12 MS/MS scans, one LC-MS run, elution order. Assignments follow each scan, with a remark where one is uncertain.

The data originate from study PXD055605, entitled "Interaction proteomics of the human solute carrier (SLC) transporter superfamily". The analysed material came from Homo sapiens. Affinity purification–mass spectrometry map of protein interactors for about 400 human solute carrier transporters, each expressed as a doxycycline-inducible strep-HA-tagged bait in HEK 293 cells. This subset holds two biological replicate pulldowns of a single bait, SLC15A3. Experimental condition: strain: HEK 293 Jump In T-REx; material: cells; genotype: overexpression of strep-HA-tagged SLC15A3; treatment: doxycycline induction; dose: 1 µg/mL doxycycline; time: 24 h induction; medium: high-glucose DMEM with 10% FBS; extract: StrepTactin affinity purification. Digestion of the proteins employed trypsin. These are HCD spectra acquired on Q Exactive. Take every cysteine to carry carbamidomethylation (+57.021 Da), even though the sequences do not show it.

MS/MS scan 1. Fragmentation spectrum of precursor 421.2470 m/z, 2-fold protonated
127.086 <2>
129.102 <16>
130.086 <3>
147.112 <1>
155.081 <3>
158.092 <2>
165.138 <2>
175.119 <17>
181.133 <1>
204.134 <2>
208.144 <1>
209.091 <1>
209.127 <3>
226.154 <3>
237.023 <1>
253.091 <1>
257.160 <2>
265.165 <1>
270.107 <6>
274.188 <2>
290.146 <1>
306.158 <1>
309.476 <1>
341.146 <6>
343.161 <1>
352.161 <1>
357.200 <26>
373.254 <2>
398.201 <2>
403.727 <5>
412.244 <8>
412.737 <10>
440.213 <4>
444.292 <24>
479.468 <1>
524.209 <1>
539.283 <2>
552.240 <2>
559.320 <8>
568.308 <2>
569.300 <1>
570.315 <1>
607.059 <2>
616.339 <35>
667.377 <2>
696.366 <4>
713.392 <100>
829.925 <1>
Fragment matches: y1-NH3 = 158.092, y1 = 175.119, b2-H2O = 208.144, b2-NH3 = 209.127, b2 = 226.154, y2-NH3 = 257.160, y2 = 274.188, internal NDL = 343.161, y6++ = 357.200, precursor-H2O++ = 412.244, precursor-NH3++ = 412.737, internal PNDL = 440.213, internal PNDLV = 539.283, b5 = 568.308, y5 = 616.339, b6 = 667.377, y6-NH3 = 696.366, y6 = 713.392
Peptide call: KPNDLVR, 0.60 or PKGDGIVR, 0.25
Different peptides fit this precursor.

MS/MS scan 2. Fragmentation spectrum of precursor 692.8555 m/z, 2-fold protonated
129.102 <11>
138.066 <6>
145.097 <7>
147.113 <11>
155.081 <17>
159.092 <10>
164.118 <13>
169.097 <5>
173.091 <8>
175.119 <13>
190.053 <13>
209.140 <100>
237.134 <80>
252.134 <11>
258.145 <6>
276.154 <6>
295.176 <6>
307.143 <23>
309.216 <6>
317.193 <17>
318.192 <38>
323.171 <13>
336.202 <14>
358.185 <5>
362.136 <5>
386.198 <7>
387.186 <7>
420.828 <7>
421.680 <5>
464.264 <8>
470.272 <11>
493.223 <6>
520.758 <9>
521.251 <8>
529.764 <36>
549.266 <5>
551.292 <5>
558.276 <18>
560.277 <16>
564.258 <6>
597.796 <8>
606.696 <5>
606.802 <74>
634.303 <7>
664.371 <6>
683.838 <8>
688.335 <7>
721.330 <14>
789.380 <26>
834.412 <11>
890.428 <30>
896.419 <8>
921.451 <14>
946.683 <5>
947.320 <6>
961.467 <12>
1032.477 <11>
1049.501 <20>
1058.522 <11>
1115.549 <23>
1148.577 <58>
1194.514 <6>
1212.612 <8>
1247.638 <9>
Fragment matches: y1-H2O = 129.102, y1 = 147.113, a2 = 209.140, b2 = 237.134, y2-H2O = 258.145, y2 = 276.154, b3-H2O = 318.192, b3 = 336.202, y3-H2O = 386.198, y3-NH3 = 387.186, b4 = 464.264, b5 = 551.292, y5 = 634.303, b6 = 664.371, precursor-H2O++ = 683.838, y6 = 721.330, y7 = 834.412, y8 = 921.451, y9-NH3 = 1032.477, y9 = 1049.501, y10 = 1148.577, y11 = 1247.638
Peptide call: HVVQSISTQ[+0.9840]QEK, 0.75 or HVVQSISTQQ[+0.9840]EK, 0.20
Localization is not certain.

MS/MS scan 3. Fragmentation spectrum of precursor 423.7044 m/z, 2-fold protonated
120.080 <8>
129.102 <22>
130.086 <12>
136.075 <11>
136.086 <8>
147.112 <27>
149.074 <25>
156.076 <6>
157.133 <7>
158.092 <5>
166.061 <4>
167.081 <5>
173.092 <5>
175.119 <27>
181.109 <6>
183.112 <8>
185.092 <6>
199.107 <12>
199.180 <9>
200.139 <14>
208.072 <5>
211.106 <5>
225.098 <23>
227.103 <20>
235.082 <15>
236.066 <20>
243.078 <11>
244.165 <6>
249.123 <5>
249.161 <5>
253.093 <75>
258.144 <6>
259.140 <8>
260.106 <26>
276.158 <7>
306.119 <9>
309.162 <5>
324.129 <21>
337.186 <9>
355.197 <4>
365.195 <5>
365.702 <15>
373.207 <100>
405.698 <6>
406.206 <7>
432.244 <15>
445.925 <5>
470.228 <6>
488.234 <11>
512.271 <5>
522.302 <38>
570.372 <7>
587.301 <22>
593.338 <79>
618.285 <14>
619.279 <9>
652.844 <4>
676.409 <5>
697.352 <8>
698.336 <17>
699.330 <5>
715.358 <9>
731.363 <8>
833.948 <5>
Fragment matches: y1-H2O = 129.102, y1-NH3 = 130.086, y1 = 147.112, b2-NH3 = 243.078, y2-H2O = 258.144, b2 = 260.106, y2 = 276.158, y3-H2O = 355.197, y3 = 373.207, y4-H2O = 470.228, y4 = 488.234, y5 = 587.301, y6-H2O = 697.352, y6-NH3 = 698.336, y6 = 715.358
Peptide call: MQVDPQ[+0.9840]K, 0.98
Molecular formula: C35H59N9O13S; Theoretical neutral mass: 845.3953 Da; Precursor error: -1.2 ppm; Bonds covered: 6 of 6

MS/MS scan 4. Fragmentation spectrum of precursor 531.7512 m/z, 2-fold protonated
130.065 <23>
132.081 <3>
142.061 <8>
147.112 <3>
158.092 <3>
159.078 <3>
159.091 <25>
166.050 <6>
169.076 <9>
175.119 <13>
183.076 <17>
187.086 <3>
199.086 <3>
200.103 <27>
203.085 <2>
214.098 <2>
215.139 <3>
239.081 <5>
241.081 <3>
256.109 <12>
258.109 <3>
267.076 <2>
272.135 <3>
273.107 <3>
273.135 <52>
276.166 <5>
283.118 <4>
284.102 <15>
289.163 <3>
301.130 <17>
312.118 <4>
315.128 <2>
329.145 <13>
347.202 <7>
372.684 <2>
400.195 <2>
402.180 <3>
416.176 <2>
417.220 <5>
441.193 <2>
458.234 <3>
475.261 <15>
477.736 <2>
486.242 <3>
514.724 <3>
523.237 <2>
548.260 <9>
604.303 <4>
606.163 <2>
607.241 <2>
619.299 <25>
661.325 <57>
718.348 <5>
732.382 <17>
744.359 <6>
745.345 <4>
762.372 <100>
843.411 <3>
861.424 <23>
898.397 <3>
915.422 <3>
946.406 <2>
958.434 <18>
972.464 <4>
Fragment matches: y1-NH3 = 158.092, internal TG = 159.078, imm. W = 159.091, y1 = 175.119, internal QA = 200.103, internal EQ = 258.109, a2 = 273.135, y2 = 276.166, b2-H2O = 283.118, b2-NH3 = 284.102, b2 = 301.130, internal GEQ = 315.128, internal EQA = 329.145, y3 = 347.202, y7-H2O++ = 372.684, b3 = 402.180, internal TGEQ = 416.176, y4-NH3 = 458.234, y4 = 475.261, precursor-NH3++ = 523.237, y5 = 604.303, y6 = 661.325, y7-H2O = 744.359, y7-NH3 = 745.345, y7 = 762.372
Peptide call: NWTGEQATR, 0.99
Molecular formula: C44H67N15O16; Theoretical neutral mass: 1061.4890 Da; Precursor error: -1.1 ppm; Bonds covered: 7 of 8; Termini: one end was not made by the enzyme

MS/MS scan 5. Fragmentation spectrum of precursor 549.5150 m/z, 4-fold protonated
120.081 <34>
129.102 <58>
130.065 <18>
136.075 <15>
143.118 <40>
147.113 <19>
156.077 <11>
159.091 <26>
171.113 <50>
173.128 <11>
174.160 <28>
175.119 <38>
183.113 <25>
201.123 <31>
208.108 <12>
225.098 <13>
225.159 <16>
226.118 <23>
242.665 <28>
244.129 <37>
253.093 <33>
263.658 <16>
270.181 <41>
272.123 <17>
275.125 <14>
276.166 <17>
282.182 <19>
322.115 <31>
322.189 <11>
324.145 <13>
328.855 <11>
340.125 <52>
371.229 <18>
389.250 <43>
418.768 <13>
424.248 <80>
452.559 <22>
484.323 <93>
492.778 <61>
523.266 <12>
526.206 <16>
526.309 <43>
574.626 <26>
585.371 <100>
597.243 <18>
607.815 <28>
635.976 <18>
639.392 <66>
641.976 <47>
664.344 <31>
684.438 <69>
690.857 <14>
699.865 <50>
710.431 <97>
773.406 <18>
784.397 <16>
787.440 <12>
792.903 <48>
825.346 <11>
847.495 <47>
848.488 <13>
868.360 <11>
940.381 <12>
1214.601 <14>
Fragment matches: none
Peptide call: unidentified

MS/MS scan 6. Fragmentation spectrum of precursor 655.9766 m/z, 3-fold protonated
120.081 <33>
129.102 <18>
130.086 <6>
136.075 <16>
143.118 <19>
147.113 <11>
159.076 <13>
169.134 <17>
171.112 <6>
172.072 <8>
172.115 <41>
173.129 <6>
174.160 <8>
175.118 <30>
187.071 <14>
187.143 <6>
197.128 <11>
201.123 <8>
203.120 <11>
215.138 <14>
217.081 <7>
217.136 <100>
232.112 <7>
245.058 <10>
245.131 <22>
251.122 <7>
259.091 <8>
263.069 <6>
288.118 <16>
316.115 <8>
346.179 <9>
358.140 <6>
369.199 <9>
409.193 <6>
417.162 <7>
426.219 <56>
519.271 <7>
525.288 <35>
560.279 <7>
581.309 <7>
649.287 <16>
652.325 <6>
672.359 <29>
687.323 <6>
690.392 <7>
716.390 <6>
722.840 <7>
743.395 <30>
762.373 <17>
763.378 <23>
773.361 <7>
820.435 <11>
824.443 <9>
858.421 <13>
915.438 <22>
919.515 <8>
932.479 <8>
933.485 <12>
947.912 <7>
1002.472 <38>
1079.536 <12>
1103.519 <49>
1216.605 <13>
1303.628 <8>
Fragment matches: imm. F = 120.081, internal TG = 159.076, internal SL-CO = 173.129, y1 = 175.118, internal GE = 187.071, internal LT-CO = 187.143, internal LT-H2O = 197.128, internal SL = 201.123, internal LT = 215.138, internal ES = 217.081, a2 = 217.136, b2 = 245.131, internal EE = 259.091, internal TGE = 288.118, internal GEE = 316.115, b3 = 346.179, y3 = 369.199, y4-NH3 = 409.193, internal TGEE = 417.162, y4 = 426.219, y5 = 525.288, y13++ = 652.325, y6 = 672.359, y7 = 743.395, y8 = 858.421, y9 = 915.438, y10 = 1002.472, y11 = 1103.519, y12 = 1216.605, y13 = 1303.628
Peptide call: MLTGEESLTSGDAFVGGHR picked at isotope +2, 0.99
Molecular formula: C82H130N24O30S; Theoretical neutral mass: 1962.9105 Da; Bonds covered: 14 of 18

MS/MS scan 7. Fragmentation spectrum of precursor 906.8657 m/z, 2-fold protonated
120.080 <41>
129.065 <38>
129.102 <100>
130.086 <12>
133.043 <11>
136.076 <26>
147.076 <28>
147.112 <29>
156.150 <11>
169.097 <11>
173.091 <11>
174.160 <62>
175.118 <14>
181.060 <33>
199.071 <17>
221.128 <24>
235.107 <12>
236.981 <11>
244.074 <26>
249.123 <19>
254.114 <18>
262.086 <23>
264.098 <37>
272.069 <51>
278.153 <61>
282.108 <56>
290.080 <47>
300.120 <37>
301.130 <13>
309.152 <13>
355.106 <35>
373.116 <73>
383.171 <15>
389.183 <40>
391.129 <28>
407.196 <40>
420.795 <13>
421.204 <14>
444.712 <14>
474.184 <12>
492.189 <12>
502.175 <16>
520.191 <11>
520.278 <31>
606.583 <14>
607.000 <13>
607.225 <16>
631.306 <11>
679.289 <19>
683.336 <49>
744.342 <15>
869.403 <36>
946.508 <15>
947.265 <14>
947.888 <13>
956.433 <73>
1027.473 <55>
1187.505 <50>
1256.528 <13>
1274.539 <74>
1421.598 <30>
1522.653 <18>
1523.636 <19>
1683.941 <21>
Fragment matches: imm. F = 120.080, y1-H2O = 129.102, y1-NH3 = 130.086, imm. C(cam) = 133.043, imm. Y = 136.076, y1 = 147.112, internal TF-CO = 221.128, internal FS = 235.107, internal TF = 249.123, a2 = 262.086, b2-H2O = 272.069, y2 = 278.153, b2 = 290.080, b3-H2O = 373.116, y3-H2O = 389.183, b3 = 391.129, y3 = 407.196, b4-H2O = 520.191, y4 = 520.278, b5-H2O = 607.225, y5 = 683.336, y7 = 869.403, y8 = 956.433, y9 = 1027.473, y10 = 1187.505, y11-H2O = 1256.528, y11 = 1274.539, y12 = 1421.598, y13 = 1522.653
Peptide call: ECTFSCASGEYLEMK picked at isotope +1, 0.99
Molecular formula: C75H114N18O28S3; Theoretical neutral mass: 1810.7212 Da; Bonds covered: 12 of 14

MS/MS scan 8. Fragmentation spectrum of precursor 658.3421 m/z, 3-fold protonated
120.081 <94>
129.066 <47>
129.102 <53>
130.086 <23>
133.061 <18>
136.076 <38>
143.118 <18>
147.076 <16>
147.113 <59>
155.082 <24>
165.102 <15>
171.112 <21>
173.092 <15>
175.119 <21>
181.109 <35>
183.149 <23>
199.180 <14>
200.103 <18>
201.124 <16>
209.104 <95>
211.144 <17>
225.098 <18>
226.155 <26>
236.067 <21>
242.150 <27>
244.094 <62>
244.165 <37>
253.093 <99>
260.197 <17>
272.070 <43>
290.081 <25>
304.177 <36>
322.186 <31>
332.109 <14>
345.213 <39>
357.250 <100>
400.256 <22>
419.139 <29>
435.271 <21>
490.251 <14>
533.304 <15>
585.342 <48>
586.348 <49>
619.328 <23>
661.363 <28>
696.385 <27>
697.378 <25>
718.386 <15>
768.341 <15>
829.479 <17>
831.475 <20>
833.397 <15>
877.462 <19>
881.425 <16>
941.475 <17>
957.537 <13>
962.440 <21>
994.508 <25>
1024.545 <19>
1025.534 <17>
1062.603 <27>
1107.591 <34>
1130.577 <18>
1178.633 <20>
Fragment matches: y1 = 175.119, y5 = 533.304, y6 = 661.363, y8 = 831.475, b17-H2O++ = 833.397
Peptide call: EGHVMLSVEGTGLQASSLR picked at isotope +2, 0.60 or KPFIAAWNAPTDQCLIK, 0.05 or something else, 0.35
Different peptides fit this precursor.

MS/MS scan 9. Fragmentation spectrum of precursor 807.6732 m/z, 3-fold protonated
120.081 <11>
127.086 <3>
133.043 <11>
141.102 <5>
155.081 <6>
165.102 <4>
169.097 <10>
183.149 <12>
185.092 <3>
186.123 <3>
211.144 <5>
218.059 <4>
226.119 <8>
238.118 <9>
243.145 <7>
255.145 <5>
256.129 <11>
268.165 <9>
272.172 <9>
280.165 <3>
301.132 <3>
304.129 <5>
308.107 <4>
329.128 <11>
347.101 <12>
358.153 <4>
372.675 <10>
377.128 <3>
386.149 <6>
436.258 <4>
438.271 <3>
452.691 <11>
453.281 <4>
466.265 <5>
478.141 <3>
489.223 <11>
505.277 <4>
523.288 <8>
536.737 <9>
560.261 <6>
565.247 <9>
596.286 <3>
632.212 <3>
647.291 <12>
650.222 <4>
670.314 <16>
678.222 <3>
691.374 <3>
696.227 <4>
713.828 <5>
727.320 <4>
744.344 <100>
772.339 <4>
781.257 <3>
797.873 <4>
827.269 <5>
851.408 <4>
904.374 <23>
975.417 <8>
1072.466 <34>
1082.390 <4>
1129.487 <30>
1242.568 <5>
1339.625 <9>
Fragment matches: imm. F = 120.081, internal GP-CO = 127.086, imm. C(cam) = 133.043, internal PA-CO = 141.102, internal GP = 155.081, internal PA = 169.097, internal PL-CO = 183.149, internal SP = 185.092, internal PL = 211.144, internal CG = 218.059, internal GPA = 226.119, internal PAS-H2O = 238.118, y2-NH3 = 255.145, internal PAS = 256.129, internal PLG = 268.165, y2 = 272.172, internal FC = 308.107, internal PAC = 329.128, internal CGE = 347.101, y7++ = 372.675, internal GPAC = 386.149, internal PLGPA = 436.258, y8++ = 452.691, internal PASPL = 466.265, internal CGEM = 478.141, y4 = 489.223, internal PASPLG = 523.288, y10++ = 536.737, y5 = 560.261, y11++ = 565.247, internal PLGPAC = 596.286, y6 = 647.291, y13++ = 670.314, b6-H2O = 678.222, b6 = 696.227, y14++ = 713.828, y7-NH3 = 727.320, y7 = 744.344, y16++ = 797.873, b7 = 827.269, y8 = 904.374, y9 = 975.417, y10 = 1072.466, b10 = 1082.390, y11 = 1129.487, y12 = 1242.568, y13 = 1339.625
Peptide call: [+27.9949]-SSFCGEMPASPLGPACPSAGCPR, 0.20 or S[+27.9949]SFCGEMPASPLGPACPSAGCPR, 0.20 or SS[+27.9949]FCGEMPASPLGPACPSAGCPR, 0.20 or something else, 0.40
Localization is not certain.

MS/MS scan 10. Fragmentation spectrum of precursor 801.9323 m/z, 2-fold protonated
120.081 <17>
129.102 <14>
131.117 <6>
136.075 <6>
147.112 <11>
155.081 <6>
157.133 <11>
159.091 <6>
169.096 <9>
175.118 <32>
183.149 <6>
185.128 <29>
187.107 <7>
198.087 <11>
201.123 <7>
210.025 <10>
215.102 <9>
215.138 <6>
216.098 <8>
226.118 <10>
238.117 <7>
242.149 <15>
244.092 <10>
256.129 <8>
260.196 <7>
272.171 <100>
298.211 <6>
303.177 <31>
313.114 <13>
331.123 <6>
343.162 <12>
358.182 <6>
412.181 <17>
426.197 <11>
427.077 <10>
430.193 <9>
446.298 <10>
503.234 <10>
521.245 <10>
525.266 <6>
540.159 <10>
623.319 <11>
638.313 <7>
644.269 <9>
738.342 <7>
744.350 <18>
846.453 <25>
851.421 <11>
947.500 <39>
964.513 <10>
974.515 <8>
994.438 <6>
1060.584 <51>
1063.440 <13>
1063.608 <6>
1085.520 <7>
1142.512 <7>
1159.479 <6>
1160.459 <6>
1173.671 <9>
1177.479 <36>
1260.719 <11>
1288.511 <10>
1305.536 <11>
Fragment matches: y1-H2O = 129.102, y1 = 147.112, a2 = 187.107, b2 = 215.102, y2 = 260.196, internal DQS-H2O = 313.114, internal DQS = 331.123, b3 = 343.162, b4-H2O = 412.181, b4 = 430.193, y4 = 446.298, b5-H2O = 525.266, y8 = 846.453, y9 = 947.500, y10 = 1060.584, y11 = 1173.671
Peptide call: VDQSILTGES[+27.9949]VSVIK, 0.80 or something else, 0.20

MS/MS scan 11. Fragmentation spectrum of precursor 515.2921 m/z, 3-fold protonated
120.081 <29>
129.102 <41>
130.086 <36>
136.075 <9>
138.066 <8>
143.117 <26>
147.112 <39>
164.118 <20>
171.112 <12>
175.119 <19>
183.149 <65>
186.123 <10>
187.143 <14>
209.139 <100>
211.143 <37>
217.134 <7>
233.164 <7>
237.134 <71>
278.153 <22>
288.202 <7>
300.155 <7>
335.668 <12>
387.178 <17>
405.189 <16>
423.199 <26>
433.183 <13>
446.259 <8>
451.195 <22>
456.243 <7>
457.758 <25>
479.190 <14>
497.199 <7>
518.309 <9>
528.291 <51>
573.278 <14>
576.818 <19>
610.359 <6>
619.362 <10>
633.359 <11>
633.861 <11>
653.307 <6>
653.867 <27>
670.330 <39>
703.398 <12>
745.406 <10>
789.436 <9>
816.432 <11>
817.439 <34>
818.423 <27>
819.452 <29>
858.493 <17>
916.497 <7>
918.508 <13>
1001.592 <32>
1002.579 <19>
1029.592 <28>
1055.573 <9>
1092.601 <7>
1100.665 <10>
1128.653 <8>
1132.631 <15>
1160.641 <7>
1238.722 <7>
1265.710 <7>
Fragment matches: imm. F = 120.081, y1-H2O = 129.102, y1-NH3 = 130.086, y1 = 147.112, a2 = 209.139, b2 = 237.134, y2 = 278.153, internal TLFR = 518.309, b9++ = 528.291, b10++ = 576.818, b11++ = 633.359, b11++ iso1 = 633.861, y11++ = 653.867, y12++ = 703.398, y7 = 789.436, b9 = 1055.573, y9 = 1092.601, b11 = 1265.710
Peptide call: HVTLFRPFGPLMK picked at isotope +1, 0.99
Molecular formula: C74H115N19O15S; Theoretical neutral mass: 1541.8541 Da; Bonds covered: 8 of 12

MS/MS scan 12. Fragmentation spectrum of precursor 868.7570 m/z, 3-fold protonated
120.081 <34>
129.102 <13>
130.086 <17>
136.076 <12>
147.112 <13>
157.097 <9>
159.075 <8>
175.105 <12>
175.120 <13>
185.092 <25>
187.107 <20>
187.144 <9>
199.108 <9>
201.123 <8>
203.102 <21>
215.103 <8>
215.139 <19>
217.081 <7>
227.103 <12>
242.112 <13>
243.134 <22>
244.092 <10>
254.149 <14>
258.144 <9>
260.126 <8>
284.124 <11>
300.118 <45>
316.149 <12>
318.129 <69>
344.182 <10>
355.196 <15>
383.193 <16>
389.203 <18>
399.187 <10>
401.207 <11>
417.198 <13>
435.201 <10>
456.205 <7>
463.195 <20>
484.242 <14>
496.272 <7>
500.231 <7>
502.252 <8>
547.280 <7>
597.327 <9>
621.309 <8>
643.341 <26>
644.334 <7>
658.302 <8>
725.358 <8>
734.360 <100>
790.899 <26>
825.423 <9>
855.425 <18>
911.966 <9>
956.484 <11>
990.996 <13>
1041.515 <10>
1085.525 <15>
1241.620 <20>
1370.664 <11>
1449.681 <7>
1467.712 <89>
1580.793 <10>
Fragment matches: imm. F = 120.081, y1-H2O = 129.102, y1-NH3 = 130.086, imm. Y = 136.076, y1 = 147.112, y3++ = 187.107, y2-H2O = 258.144, y3-H2O = 355.196, y12-H2O++ = 725.358, y12++ = 734.360, y13++ = 790.899, y14++ = 855.425, y18++ = 1085.525, y12-H2O = 1449.681, y12 = 1467.712, y13 = 1580.793
Peptide call: SMVDELFAEIVRQM[+15.9949]NYSSLPEK picked at isotope +2, 0.75 or something else, 0.25